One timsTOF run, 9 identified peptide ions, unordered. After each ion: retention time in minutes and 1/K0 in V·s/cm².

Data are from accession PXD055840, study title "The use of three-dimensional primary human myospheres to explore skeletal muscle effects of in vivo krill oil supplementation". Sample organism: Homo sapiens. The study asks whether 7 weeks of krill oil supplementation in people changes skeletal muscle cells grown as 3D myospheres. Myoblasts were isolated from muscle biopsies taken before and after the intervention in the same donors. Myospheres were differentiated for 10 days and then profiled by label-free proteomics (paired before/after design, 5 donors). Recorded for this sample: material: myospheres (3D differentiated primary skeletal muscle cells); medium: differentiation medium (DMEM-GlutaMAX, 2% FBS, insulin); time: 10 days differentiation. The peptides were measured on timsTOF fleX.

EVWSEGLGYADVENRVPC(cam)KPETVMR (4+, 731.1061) RT 28.8 min; 1/K0 = 0.925
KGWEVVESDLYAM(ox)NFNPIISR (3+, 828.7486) RT 35.4 min; 1/K0 = 0.915
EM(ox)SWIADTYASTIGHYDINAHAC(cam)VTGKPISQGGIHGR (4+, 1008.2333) RT 30.8 min; 1/K0 = 1.126
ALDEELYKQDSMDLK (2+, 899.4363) RT 23.9 min; 1/K0 = 1.113
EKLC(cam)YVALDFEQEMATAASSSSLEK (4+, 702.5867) RT 38.7 min; 1/K0 = 0.893
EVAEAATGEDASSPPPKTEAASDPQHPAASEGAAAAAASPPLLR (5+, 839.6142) RT 22.2 min; 1/K0 = 1.031
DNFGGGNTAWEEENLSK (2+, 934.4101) RT 24.8 min; 1/K0 = 1.054
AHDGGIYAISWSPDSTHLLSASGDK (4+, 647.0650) RT 30.9 min; 1/K0 = 0.893
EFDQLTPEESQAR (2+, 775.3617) RT 19.9 min; 1/K0 = 0.973